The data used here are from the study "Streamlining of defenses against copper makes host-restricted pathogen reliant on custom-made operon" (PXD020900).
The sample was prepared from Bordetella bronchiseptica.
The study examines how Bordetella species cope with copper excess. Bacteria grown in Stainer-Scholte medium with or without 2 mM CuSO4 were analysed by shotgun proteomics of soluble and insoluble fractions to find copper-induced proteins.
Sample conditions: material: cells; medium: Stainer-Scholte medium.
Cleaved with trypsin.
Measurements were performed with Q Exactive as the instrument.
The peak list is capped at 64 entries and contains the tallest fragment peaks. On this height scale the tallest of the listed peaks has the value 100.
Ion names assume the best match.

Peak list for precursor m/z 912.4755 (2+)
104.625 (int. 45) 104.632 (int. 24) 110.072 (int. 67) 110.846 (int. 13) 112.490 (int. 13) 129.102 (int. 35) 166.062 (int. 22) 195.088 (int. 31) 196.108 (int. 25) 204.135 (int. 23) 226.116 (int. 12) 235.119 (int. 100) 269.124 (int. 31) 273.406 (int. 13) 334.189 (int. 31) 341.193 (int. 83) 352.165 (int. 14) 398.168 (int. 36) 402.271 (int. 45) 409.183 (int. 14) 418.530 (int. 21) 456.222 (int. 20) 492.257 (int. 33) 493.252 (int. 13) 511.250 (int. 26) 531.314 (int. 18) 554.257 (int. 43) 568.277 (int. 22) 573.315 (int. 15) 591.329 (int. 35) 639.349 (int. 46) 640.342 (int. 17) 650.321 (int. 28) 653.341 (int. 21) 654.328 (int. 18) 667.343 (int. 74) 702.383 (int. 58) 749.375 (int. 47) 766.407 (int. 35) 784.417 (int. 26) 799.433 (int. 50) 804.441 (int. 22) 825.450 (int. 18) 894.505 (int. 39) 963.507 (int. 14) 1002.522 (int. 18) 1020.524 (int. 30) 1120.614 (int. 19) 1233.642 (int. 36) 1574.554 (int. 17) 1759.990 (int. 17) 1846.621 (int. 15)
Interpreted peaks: 204.14: y_2 +GK; 341.19: y_3 +H; 456.22: y_4 +D; 749.38: y_7 +GHV; 963.51: y_9 +TI; 1020.52: y_10 +G; 1233.64: y_12 +NV; 492.26: b_4; 591.33: b_5 +V; 804.44: b_7 +NV; 129.10: y_1-H2O; 1002.52: y_10-H2O; 573.32: b_5-H2O; 334.19: internal PHV; 352.17: internal HVD; 409.18: internal GHVD; 110.07: immonium H
Best hit: [+27.9949]-TKPHVNVGTIGHVDHGK (likely, 65%)